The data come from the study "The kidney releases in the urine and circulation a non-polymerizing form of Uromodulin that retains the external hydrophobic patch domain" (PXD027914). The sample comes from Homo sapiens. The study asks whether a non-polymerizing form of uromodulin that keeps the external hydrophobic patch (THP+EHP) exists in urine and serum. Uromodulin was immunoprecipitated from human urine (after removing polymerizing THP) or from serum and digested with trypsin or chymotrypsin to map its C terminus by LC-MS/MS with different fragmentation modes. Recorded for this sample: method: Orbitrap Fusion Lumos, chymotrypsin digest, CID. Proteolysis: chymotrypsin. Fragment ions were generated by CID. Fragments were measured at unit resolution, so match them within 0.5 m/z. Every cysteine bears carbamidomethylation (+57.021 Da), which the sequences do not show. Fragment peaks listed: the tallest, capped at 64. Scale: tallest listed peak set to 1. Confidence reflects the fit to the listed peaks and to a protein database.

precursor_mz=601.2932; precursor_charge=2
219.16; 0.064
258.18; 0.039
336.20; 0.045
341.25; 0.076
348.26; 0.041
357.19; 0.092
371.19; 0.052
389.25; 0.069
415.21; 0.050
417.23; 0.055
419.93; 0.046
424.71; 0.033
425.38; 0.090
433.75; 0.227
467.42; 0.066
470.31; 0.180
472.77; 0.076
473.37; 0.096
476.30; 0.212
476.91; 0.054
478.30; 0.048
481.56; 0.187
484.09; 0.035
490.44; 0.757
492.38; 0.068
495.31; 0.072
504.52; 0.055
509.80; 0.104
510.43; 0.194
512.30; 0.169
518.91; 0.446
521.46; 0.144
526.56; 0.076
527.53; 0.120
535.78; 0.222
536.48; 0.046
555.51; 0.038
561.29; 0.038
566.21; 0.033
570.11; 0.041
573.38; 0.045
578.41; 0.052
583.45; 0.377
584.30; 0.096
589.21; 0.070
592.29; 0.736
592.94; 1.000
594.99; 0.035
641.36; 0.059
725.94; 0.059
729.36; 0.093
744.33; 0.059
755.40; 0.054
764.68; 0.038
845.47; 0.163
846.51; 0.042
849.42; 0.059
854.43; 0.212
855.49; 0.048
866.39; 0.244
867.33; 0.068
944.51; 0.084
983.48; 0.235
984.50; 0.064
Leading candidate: CPVTRDHLGF (0.99)
Modified residues: only the fixed ones | Elemental formula: C52H80N16O15S | Precursor mass error: +0.7 ppm | Share of listed intensity explained: 43% | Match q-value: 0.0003 | Precursor neutral mass: 1200.572 Da
Marked peaks: [(258.18, "b2"), (336.20, "y3"), (357.19, "b3"), (433.75, "b7 2+"), (472.77, "y8 2+"), (473.37, "y4"), (490.44, "b8 2+"), (512.30, "y9-H2O 2+"), (518.91, "b9 2+"), (521.46, "y9 2+"), (592.29, "precursor-H2O 2+"), (729.36, "b6"), (744.33, "y6"), (845.47, "y7"), (846.51, "y7 M+1"), (849.42, "b7-NH3"), (866.39, "b7"), (867.33, "b7 M+1"), (944.51, "y8")]